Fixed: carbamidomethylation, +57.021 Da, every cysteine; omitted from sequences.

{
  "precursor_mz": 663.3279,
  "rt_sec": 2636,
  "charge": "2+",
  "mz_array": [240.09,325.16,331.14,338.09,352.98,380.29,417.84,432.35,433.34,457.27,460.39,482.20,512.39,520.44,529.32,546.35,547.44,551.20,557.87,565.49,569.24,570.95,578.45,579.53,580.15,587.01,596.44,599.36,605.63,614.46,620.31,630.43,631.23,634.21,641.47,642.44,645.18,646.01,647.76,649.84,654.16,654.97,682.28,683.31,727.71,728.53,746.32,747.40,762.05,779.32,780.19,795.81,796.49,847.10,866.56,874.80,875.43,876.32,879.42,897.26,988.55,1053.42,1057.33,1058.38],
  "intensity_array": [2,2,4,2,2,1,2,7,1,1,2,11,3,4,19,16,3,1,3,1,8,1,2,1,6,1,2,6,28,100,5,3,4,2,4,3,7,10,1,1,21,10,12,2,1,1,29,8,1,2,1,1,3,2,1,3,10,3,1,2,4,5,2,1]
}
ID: LGS[Phospho]LESLNTGVR (prob. 99%)
Calculated monoisotopic mass: 1324.6388 Da; Error: +1.8 ppm; Intensity explained: 68%; Bond coverage: 7 of 11; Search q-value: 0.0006; Species: Mus musculus; Observed mass: 1324.641 Da; Residues whose order the peaks leave open: L1-G2, S6-L7, G10-R12
Ions assigned: 331.14: y3, 432.35: y4, 546.35: y5, 746.32: y7, 875.43: y8, 988.55: y9, 578.45: y10²⁺, 580.15: b5, 641.47: y6-H2O, 557.87: y11-H3PO4²⁺, 240.09: b3-H3PO4, 482.20: b5-H3PO4, 569.24: b6-H3PO4, 682.28: b7-H3PO4, 796.49: b8-H3PO4, 1053.42: b11-H3PO4, 529.32: y5-NH3 or y10-H3PO4²⁺, 614.46: parent-H3PO4²⁺, 654.16: parent-H2O²⁺, 433.34: y4 13C, 547.44: y5 13C, 683.31: b7-H3PO4 13C, 747.40: y7 13C

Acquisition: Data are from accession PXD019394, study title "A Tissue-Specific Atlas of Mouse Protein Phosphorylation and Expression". The sample is from Mus musculus. Conditions of this sample: run type: fraction series; material: testis; extract: phosphopeptides, SCX-IMAC enrichment; fraction: 3. The digesting enzyme was trypsin. Run on LTQ Orbitrap, fragmented with CID. Fragment tolerance: 0.5 m/z.